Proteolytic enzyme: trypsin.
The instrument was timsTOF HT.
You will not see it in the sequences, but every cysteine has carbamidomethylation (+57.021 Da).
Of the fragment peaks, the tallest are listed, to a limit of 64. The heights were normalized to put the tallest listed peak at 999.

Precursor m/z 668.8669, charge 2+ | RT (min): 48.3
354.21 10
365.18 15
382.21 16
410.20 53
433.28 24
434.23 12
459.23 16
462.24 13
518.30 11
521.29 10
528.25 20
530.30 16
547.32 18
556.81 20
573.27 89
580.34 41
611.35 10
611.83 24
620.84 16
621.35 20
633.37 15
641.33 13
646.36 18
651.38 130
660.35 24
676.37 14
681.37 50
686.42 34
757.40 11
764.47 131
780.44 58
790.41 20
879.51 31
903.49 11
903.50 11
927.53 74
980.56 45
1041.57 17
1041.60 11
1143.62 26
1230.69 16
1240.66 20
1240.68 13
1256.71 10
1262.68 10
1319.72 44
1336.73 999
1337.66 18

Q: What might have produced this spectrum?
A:
- [Gln->pyro-Glu]-QLANYLAFTGKK - 0.99

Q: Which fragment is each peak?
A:
mz,ion
382.21,a4
410.20,b4
433.28,y4
521.29,y9^2
556.81,y10^2
573.27,b5
580.34,y5
633.37,y6-18
651.38,y6
660.35,p-17^2
757.40,b7
764.47,y7
927.53,y8
1041.57,y9
1336.73,p

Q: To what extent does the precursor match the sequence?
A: The m/z should be 668.8666 in theory, so the error is +0.4 ppm.

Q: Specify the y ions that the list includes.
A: y4, y5, y6, y7, y8, y9 and y10.

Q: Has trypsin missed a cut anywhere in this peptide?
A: The peptide has 1, after K11.